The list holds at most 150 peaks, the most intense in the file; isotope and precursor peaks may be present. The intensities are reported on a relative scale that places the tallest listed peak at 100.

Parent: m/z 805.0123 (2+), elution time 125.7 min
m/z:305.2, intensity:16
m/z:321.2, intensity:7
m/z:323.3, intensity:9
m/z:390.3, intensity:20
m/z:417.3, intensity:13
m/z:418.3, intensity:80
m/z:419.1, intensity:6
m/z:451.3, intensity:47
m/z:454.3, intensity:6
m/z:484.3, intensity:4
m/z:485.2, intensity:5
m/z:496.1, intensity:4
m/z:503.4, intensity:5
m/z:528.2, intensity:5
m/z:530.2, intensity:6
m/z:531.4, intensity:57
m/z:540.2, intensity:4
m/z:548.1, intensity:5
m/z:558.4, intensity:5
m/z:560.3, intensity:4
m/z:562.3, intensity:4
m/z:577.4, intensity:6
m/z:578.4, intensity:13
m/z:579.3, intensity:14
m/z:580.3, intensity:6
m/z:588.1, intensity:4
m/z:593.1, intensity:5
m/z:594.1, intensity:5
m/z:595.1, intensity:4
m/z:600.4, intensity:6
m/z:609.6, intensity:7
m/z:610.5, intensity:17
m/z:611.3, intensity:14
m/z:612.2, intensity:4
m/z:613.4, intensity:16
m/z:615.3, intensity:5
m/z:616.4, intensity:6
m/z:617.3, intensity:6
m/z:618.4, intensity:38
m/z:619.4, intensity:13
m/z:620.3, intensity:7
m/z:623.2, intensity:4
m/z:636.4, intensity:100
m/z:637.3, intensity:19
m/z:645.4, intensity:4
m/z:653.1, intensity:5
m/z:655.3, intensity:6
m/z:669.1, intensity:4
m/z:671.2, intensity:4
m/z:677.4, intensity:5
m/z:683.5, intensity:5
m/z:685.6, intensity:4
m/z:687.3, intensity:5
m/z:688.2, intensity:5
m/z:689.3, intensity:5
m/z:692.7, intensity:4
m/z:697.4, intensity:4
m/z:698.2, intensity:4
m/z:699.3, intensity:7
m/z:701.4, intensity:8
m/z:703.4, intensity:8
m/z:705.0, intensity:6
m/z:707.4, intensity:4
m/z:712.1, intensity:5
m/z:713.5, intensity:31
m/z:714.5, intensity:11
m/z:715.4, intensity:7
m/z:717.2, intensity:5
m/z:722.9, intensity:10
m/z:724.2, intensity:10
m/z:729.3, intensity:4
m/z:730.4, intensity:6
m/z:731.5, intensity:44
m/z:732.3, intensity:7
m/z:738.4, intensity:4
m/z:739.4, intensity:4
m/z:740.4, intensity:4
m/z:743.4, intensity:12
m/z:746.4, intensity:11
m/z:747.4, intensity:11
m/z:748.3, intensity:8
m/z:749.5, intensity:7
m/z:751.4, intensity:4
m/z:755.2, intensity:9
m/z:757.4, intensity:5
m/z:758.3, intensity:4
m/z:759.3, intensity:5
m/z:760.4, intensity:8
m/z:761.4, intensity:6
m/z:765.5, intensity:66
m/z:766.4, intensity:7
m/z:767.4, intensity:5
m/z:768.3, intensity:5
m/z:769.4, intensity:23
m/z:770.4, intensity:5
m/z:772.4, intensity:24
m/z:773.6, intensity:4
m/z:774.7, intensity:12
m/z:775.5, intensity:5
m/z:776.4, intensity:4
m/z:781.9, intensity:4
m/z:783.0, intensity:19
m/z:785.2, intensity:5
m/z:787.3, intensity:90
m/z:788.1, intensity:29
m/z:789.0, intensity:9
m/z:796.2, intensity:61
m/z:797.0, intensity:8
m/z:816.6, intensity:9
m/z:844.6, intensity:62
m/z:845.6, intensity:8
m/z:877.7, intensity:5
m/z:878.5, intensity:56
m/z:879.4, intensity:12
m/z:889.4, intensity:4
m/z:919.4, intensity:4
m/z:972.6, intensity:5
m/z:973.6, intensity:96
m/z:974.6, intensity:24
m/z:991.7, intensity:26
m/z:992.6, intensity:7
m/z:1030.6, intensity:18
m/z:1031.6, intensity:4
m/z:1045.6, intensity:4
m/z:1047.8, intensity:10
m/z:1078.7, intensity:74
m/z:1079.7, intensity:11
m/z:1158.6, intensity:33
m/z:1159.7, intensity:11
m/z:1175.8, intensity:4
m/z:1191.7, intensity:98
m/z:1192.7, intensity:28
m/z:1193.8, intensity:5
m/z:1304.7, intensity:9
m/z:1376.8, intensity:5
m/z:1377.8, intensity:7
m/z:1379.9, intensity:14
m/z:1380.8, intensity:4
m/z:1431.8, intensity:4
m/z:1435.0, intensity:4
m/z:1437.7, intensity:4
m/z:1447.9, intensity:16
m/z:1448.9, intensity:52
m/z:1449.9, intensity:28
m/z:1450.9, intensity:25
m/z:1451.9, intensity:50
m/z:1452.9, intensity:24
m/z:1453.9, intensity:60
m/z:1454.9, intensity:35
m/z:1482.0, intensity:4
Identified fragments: 451.3 = y1, 579.3 = y2, 636.4 = y3, 765.5 = y4, 878.5 = y5, 991.7 = y6, 1078.7 = y7, 1191.7 = y8, 418.3 = b1, 531.4 = b2, 618.4 = b3, 731.5 = b4, 844.6 = b5, 973.6 = b6, 1030.6 = b7, 1158.6 = b8, 747.4 = y4-H2O, 600.4 = b3-H2O, 713.5 = b4-H2O, 390.3 = a1, 503.4 = a2, 816.6 = a5, 796.2 = parent-H2O²⁺, 580.3 = y2 isotope, 637.3 = y3 isotope, 714.5 = b4-H2O isotope, 732.3 = b4 isotope, 766.4 = y4 isotope, 845.6 = b5 isotope, 879.4 = y5 isotope, 992.6 = y6 isotope, 1031.6 = b7 isotope, 1079.7 = y7 isotope, 1159.7 = b8 isotope, 1192.7 = y8 isotope
Top hit: [TMTpro]-ILSLLEGQK[TMTpro]
Confidence: high
Could also be: n/a
Modified residues: a TMTpro tag on the N-terminus and a TMTpro tag on K9 | Elemental formula: C61[13C]14H131N13[15N]4O20 | Calculated mass: 1608.0107 Da | Precursor mass error: -0.4 ppm | Share of listed intensity explained: 51% | Backbone bonds with an ion: 8 of 8 | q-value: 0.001 | Taxon: Homo sapiens | Precursor neutral mass: 1608.010 Da | Order not shown by the fragments: none

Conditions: Sample organism: Homo sapiens. The study asks which host proteins associate with Zika virus subgenomic flaviviral RNA (sfRNA) during infection. HEK293 cells expressing a BoxB-tagged sfRNA or a control RNA motif together with the BASU biotin ligase were infected with Zika virus or mock-infected, and biotinylated proteins were captured on streptavidin and quantified by isobaric-labelled LC-MS/MS. Proteolysis: trypsin. MS instrument: Q Exactive HF | fragmentation: CID. Fragment tolerance: 0.5 m/z.